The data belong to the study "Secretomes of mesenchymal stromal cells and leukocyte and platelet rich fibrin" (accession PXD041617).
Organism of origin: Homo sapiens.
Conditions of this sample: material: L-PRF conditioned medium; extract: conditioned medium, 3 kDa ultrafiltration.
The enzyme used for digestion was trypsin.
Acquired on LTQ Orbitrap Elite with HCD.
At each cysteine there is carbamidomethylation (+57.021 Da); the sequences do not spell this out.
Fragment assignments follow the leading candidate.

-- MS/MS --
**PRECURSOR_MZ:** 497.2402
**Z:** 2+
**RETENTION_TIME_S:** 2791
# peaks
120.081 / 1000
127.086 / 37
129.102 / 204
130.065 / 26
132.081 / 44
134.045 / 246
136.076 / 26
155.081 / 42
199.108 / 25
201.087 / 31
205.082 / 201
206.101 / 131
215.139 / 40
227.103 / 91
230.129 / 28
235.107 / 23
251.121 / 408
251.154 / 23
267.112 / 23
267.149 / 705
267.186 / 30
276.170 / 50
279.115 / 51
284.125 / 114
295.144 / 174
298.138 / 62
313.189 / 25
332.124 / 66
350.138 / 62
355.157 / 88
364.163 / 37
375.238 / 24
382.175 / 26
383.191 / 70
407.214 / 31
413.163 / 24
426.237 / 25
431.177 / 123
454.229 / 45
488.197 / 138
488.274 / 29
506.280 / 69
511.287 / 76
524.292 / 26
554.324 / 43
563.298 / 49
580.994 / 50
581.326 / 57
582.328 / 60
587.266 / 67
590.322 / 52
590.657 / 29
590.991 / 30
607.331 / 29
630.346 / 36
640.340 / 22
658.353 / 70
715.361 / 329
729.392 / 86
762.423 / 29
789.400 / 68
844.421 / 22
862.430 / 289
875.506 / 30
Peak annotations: {"y1 +D": 134.045, "y2 +A": 205.082, "b6": 658.353, "b7 +M": 789.400, "b3-H2O": 267.186, "b4-NH3++": 199.108, "b6-H2O": 640.340, "F immonium": 120.081}
Ranked matches: {"KGVEFPMAD": 0.35}
Measured neutral mass: 992.466 Da